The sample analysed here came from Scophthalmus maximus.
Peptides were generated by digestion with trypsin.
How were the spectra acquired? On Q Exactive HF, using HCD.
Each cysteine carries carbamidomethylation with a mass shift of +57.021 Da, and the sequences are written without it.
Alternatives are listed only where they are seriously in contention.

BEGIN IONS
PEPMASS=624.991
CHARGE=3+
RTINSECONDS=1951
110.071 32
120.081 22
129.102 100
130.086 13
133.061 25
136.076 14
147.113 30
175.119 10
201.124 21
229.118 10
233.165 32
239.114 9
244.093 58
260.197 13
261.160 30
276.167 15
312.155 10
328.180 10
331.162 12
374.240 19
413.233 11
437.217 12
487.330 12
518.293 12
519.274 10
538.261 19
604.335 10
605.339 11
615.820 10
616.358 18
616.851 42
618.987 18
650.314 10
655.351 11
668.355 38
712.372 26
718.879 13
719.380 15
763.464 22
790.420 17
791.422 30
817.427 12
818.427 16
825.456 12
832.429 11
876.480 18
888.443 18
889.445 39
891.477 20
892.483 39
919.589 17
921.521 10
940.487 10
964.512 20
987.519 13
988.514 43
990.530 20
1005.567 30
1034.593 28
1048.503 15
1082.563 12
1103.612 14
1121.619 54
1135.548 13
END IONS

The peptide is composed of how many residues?
The peptide has 18 residues.

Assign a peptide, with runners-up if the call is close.
DIAHTPGVAADLGHIETR - 99%

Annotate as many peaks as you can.
175.12 [y1] | 276.17 [y2] | 518.29 [y4] | 655.35 [y5] | 328.18 [y5(2+)] | 712.37 [y6] | 825.46 [y7] | 413.23 [y7(2+)] | 940.49 [y8] | 1082.56 [y10] | 668.36 [y13(2+)] | 718.88 [y14(2+)] | 229.12 [b2] | 437.22 [b4] | 538.26 [b5] | 1048.50 [b11] | 201.12 [a2] | 618.99 [prec-H2O(3+)] | 110.07 [immonium H] | 719.38 [y14(2+) iso1]

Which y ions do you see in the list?
y1, y2, y4, y5, y6, y7, y8, y10, y13 and y14.

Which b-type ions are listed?
b2, b4, b5 and b11.

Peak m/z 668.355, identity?
At m/z 668.355: y13(2+), corresponding to the last 13 residues (PGVAADLGHIETR), charge 2+.

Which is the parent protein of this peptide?
Malate dehydrogenase (F2P81_001675, A0A2U9AZG3), residues 56 to 73.